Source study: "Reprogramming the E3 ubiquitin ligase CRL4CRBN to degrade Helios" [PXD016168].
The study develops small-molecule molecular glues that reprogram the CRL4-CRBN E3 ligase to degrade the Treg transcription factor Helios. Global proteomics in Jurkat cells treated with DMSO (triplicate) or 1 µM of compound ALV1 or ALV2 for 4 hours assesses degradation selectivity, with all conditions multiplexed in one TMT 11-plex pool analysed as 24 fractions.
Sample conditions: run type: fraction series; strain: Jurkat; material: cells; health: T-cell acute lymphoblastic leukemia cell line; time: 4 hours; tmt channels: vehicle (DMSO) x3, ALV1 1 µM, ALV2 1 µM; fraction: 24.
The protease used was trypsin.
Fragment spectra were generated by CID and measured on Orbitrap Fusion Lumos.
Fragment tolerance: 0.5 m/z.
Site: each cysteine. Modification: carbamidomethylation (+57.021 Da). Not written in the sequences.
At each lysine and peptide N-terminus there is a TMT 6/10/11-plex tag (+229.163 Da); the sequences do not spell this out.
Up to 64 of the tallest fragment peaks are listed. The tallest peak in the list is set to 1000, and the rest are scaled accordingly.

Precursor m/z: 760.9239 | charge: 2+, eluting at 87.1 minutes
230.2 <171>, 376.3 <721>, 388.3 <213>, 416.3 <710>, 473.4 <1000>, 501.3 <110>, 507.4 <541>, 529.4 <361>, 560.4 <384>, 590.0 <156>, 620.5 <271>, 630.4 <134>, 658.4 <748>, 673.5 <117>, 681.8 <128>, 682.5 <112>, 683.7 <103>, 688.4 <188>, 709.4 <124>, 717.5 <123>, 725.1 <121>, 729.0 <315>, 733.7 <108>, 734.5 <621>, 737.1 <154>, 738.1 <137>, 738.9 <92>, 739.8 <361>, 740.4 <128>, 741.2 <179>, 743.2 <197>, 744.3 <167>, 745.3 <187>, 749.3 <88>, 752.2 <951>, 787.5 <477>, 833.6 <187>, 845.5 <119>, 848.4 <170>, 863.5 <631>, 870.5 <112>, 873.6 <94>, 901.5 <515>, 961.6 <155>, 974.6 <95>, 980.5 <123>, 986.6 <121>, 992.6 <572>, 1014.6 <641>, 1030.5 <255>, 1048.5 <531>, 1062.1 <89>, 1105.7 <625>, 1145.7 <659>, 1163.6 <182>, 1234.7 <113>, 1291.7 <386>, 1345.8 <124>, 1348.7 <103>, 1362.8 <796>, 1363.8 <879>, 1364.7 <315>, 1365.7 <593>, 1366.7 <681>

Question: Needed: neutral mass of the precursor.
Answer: The calculation (m/z − 1.00728) × 2 returns 1519.833 Da.

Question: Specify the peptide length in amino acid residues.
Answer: A total of 9 residues.

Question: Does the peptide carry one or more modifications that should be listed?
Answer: No modifications to list.

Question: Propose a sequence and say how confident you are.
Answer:
1) GEIEENLMK, 99%

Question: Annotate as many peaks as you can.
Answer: {"y1": 376.3, "a2": 388.3, "b2": 416.3, "a3": 501.3, "y2": 507.4, "b3": 529.4, "y3": 620.5, "b4": 658.4, "y4-NH3": 717.5, "y4": 734.5, "precursor-H2O 2+": 752.2, "b5": 787.5, "y5-H2O": 845.5, "y5": 863.5, "b6": 901.5, "y6-H2O": 974.6, "a7": 986.6, "y6": 992.6, "b7": 1014.6, "y7": 1105.7, "b8": 1145.7, "y8": 1234.7}

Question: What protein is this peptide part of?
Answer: Centromere protein F (CENPF, P49454), residues 861 to 869.

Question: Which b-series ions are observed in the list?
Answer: b2, b3, b4, b5, b6, b7 and b8.

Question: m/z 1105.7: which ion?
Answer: The m/z 1105.7 peak is y7, meaning the last 7 residues (IEENLMK), charge 1+.